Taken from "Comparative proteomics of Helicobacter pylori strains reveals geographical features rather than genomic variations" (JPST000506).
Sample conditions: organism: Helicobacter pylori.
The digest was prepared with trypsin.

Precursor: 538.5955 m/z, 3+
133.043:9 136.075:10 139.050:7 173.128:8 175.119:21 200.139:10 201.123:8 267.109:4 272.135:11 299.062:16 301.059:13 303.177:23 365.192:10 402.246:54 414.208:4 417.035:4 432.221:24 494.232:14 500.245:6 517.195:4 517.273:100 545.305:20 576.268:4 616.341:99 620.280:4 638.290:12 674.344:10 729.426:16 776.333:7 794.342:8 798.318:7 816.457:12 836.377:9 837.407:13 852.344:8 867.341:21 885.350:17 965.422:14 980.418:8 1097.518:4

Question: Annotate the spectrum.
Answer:
| m/z | ion |
|---|---|
| 133.043 | Imm-C(cam) |
| 173.128 | int(SL-28) |
| 175.119 | y1 |
| 200.139 | a2 |
| 201.123 | int(SL) |
| 267.109 | int(HE) |
| 272.135 | y2-17 |
| 365.192 | b3 |
| 402.246 | y3 |
| 494.232 | b4 |
| 500.245 | y4-17 |
| 517.273 | y4 |
| 616.341 | y5 |
| 620.280 | b6-18 |
| 638.290 | b6 |
| 729.426 | y6 |
| 798.318 | b7 |
| 816.457 | y7 |
| 867.341 | b8-18 |
| 885.350 | b8 |
| 980.418 | b9-18 |

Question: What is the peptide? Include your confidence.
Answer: NIHEGSC(cam)SLVDLNR, 99%

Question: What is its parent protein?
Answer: Aspartyl/glutamyl-tRNA(Asn/Gln) amidotransferase subunit B (gatB, A0AB74KPA9, Helicobacter pylori), residues 131 to 144.

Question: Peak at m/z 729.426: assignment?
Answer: The identity of the m/z 729.426 peak is y6: the last 6 residues (LVDLNR), charge 1+.

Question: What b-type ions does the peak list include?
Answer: b3, b4, b6, b7 and b8.